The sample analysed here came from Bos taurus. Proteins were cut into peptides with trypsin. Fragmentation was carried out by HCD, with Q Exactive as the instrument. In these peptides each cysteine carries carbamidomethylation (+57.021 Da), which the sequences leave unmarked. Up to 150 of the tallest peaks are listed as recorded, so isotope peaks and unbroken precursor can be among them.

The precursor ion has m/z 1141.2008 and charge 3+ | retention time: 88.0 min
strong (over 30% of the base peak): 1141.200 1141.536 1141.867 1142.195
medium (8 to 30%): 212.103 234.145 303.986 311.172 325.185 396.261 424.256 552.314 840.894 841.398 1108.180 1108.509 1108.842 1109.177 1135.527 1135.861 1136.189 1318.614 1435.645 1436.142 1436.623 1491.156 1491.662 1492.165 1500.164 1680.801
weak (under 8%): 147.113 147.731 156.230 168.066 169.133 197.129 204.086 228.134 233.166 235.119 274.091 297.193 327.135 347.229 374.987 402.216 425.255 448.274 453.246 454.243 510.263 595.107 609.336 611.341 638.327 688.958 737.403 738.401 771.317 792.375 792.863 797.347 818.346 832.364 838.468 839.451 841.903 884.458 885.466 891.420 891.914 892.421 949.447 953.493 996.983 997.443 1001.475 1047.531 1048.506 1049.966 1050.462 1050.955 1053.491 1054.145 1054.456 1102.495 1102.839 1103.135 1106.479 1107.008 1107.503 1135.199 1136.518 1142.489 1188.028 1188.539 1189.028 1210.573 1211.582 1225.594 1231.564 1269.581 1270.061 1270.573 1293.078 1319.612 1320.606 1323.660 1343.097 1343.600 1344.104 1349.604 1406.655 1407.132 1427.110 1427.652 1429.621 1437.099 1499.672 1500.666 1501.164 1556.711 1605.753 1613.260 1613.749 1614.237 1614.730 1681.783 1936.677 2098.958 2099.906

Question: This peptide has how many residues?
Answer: Number of residues: 29.

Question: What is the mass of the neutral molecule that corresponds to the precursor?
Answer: The expression (m/z − 1.00728) × 3 evaluates to 3420.581 Da.

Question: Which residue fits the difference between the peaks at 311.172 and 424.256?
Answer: A gap of 113.084 fits leucine or isoleucine (L/I), residue mass 113.084.

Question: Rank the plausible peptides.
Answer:
  VPNIQGQFYYISDDTPHQSYDDLNYTLSK - 99%

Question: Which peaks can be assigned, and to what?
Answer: 147.113 -> y1, 234.145 -> y2, 347.229 -> y3, 448.274 -> y4, 611.341 -> y5, 838.468 -> y7, 953.493 -> y8, 1318.614 -> y11, 792.375 -> y13++, 1680.801 -> y14, 840.894 -> y14++, 891.420 -> y15++, 1049.966 -> y18++, 1188.028 -> y20++, 1269.581 -> y21++, 1343.097 -> y22++, 1407.132 -> y23++, 1435.645 -> y24++, 1499.672 -> y25++, 1108.180 -> y28+++, 197.129 -> b2, 311.172 -> b3, 424.256 -> b4, 552.314 -> b5, 609.336 -> b6, 737.403 -> b7, 884.458 -> b8, 1047.531 -> b9, 1323.660 -> b11, 997.443 -> y17-H2O++, 1491.156 -> y25-NH3++, 169.133 -> a2, 396.261 -> a4, 1135.199 -> parent-H2O+++, 1141.200 -> parent+++, 212.103 -> internal PN, 228.134 -> internal NI, 235.119 -> internal PH, 325.185 -> internal PNI, 327.135 -> internal YY, 453.246 -> internal PNIQ, 638.327 -> internal PNIQGQ, 425.255 -> b4 isotope, 841.398 -> y14++ isotope, 841.903 -> y14++ 2nd isotope, 891.914 -> y15++ isotope, 892.421 -> y15++ 2nd isotope, 1050.462 -> y18++ isotope, 1050.955 -> y18++ 2nd isotope, 1108.509 -> y28+++ isotope, 1108.842 -> y28+++ 2nd isotope, 1109.177 -> y28+++ 3rd isotope, 1135.527 -> parent-H2O+++ isotope, 1135.861 -> parent-H2O+++ 2nd isotope, 1136.189 -> parent-H2O+++ 3rd isotope, 1141.536 -> parent+++ isotope, 1141.867 -> parent+++ 2nd isotope, 1142.195 -> parent+++ 3rd isotope, 1188.539 -> y20++ isotope, 1319.612 -> y11 isotope, 1320.606 -> y11 2nd isotope, 1343.600 -> y22++ isotope, 1344.104 -> y22++ 2nd isotope, 1436.142 -> y24++ isotope, 1491.662 -> y25-NH3++ isotope, 1492.165 -> y25-NH3++ 2nd isotope, 1500.164 -> y25++ isotope, 1500.666 -> y25++ 2nd isotope, 1501.164 -> y25++ 3rd isotope